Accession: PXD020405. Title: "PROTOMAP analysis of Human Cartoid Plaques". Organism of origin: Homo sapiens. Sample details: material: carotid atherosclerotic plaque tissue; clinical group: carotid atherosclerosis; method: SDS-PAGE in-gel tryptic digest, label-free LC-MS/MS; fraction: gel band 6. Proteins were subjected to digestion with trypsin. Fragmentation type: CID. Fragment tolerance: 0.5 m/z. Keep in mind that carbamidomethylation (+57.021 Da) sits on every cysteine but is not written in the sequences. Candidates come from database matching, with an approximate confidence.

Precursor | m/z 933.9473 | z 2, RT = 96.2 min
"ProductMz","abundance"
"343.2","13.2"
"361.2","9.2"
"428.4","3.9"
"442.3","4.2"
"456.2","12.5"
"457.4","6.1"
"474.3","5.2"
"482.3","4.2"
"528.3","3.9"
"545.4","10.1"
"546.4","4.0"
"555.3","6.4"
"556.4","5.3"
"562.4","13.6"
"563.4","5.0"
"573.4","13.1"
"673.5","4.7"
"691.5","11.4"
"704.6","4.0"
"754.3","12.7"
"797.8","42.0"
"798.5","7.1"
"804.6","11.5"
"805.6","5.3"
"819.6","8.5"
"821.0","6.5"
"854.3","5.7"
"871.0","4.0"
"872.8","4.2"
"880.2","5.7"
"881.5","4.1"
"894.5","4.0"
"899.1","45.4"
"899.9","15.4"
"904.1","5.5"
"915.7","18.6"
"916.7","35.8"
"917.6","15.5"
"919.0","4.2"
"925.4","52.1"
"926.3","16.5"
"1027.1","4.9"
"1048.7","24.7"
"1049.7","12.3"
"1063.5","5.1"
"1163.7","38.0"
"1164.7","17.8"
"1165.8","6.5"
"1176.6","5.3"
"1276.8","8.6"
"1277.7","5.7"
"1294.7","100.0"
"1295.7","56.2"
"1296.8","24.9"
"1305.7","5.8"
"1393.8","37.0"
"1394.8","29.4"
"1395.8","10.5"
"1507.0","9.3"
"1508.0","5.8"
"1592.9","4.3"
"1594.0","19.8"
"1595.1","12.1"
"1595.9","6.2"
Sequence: CLSLVMDDEIESEAKK (confidence 0.99)
Modified residues: only the fixed ones
Chemical formula: C77H131N19O30S2
Theoretical neutral mass: 1865.8751 Da
Matched intensity: 75%
Organism: Homo sapiens
Fragment annotation: {"343.2": "b3-H2O", "361.2": "b3", "456.2": "b4-H2O", "474.3": "b4", "545.4": "a5 or y5-NH3", "555.3": "b5-H2O", "562.4": "y5", "563.4": "y5 M+1", "573.4": "b5", "673.5": "y6-H2O", "691.5": "y6", "704.6": "b6", "754.3": "y13^2", "797.8": "y14^2", "804.6": "y7", "805.6": "y7 M+1", "819.6": "b7", "854.3": "y15^2", "915.7": "y8-H2O", "916.7": "b8-H2O or y8-NH3", "925.4": "precursor-H2O^2", "1048.7": "y9", "1049.7": "y9 M+1", "1063.5": "b9", "1163.7": "y10", "1164.7": "y10 M+1", "1176.6": "b10", "1276.8": "y11-H2O", "1294.7": "y11", "1295.7": "y11 M+1", "1305.7": "b11", "1393.8": "y12", "1394.8": "y12 M+1", "1507.0": "y13", "1508.0": "y13 M+1", "1592.9": "b14", "1594.0": "y14", "1595.1": "y14 M+1"}